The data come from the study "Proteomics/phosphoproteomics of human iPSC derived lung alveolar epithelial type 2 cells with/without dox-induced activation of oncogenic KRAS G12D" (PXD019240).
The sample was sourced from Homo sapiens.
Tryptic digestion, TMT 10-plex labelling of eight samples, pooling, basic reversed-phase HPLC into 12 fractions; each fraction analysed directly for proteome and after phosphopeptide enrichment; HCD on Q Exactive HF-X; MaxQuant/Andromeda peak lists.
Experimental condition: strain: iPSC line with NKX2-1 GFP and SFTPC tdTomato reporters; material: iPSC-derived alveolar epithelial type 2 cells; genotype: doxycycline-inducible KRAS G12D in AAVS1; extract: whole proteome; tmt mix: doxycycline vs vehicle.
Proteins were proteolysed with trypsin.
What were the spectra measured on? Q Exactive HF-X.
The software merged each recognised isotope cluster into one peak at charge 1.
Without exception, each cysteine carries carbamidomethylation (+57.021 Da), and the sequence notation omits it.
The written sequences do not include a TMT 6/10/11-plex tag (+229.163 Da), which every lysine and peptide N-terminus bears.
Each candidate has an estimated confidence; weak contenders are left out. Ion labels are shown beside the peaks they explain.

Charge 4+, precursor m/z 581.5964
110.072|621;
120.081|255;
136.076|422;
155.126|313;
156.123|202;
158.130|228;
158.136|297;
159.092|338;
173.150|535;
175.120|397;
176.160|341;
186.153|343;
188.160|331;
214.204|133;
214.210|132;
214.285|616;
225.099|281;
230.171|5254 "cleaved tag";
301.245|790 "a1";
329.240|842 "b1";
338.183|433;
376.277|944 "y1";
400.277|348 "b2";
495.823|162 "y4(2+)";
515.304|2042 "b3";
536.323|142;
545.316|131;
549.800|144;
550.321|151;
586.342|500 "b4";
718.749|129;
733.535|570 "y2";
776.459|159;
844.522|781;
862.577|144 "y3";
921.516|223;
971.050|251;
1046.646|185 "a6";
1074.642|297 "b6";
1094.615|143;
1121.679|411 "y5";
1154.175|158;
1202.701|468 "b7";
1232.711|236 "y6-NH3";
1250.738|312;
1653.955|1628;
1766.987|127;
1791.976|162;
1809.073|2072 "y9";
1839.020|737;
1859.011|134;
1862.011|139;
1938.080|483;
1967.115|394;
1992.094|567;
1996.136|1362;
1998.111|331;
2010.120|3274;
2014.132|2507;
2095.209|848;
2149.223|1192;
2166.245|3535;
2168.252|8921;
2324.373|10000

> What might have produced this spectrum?
VADAMKQMQEKK (confidence 99%)

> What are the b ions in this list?
b1, b2, b3, b4, b6 and b7.

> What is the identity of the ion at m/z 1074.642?
Assignment for m/z 1074.642: b6, i.e. the first 6 residues (VADAMK), charge 1+.

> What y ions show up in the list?
y1, y2, y3, y4, y5 and y9.

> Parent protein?
Synaptic vesicle membrane protein VAT-1 homolog (VAT1, Q99536), residues 367 to 378.